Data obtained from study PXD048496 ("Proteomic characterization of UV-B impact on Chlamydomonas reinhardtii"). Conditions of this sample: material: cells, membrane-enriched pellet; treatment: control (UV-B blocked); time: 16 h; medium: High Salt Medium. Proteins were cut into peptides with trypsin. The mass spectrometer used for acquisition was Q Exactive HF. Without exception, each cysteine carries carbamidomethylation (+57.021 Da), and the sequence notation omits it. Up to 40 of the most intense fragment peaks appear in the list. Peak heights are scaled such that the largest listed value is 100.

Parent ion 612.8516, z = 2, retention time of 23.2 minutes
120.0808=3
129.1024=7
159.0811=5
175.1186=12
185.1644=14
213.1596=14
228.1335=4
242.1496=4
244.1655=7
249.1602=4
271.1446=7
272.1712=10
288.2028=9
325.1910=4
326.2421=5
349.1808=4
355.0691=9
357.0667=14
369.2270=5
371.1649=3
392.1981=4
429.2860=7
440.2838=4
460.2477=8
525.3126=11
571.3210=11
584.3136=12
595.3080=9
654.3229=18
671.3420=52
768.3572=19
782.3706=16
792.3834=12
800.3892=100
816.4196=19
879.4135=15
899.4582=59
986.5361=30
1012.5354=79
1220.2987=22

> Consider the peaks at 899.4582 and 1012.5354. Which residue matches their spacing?
For a gap of 113.0772, the match is leucine or isoleucine (L/I), with residue mass 113.0841.

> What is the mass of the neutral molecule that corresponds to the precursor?
1223.689 Da, obtained as 2 × (m/z − 1.00728).

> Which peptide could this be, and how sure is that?
1) LVLVESPTNPR (0.99)

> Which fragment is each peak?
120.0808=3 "n/a"
129.1024=7 "n/a"
159.0811=5 "n/a"
175.1186=12 "y(1)"
185.1644=14 "a(2)"
213.1596=14 "b(2)"
228.1335=4 "n/a"
242.1496=4 "n/a"
244.1655=7 "n/a"
249.1602=4 "n/a"
271.1446=7 "n/a"
272.1712=10 "y(2)"
288.2028=9 "n/a"
325.1910=4 "n/a"
326.2421=5 "b(3)"
349.1808=4 "n/a"
355.0691=9 "n/a"
357.0667=14 "n/a"
369.2270=5 "n/a"
371.1649=3 "n/a"
392.1981=4 "n/a"
429.2860=7 "n/a"
440.2838=4 "n/a"
460.2477=8 "n/a"
525.3126=11 "n/a"
571.3210=11 "n/a"
584.3136=12 "y(5)"
595.3080=9 "n/a"
654.3229=18 "y(6)-NH3"
671.3420=52 "y(6)"
768.3572=19 "n/a"
782.3706=16 "y(7)-H2O"
792.3834=12 "n/a"
800.3892=100 "y(7)"
816.4196=19 "n/a"
879.4135=15 "n/a"
899.4582=59 "y(8)"
986.5361=30 "n/a"
1012.5354=79 "y(9)"
1220.2987=22 "n/a"

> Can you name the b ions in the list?
b2 and b3.

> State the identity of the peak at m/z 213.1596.
The ion b(2) accounts for m/z 213.1596: the first 2 residues (LV), charge 1+.